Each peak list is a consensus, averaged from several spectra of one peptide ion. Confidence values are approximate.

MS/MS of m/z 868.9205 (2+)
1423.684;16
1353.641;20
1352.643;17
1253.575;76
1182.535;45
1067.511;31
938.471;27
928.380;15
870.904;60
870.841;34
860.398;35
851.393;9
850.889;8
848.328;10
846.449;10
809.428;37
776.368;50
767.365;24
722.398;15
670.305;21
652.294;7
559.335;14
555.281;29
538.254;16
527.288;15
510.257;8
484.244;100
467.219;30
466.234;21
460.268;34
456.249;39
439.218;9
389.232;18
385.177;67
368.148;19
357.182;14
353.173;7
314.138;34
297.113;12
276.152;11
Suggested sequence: GQQAVADEESYVALEK, 99%
Peak labels:
1423.684;16 y13
1353.641;20 y12 isotope
1352.643;17 y12
1253.575;76 y11
1182.535;45 y10
1067.511;31 y9
938.471;27 y8
928.380;15 b9
870.904;60 unknown
870.841;34 unknown
860.398;35 parent-17^2
851.393;9 unknown
850.889;8 unknown
848.328;10 unknown
846.449;10 unknown
809.428;37 y7
776.368;50 y14^2
767.365;24 y14-18^2
722.398;15 y6
670.305;21 b7
652.294;7 b7-18
559.335;14 y5
555.281;29 b6
538.254;16 b6-17
527.288;15 a6
510.257;8 unknown
484.244;100 b5
467.219;30 b5-17
466.234;21 b5-18
460.268;34 y4
456.249;39 a5
439.218;9 unknown
389.232;18 y3
385.177;67 b4
368.148;19 b4-17
357.182;14 a4
353.173;7 unknown
314.138;34 b3
297.113;12 b3-17
276.152;11 y2

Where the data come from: Organism: Zea mays. Peptide fragmentation: CID.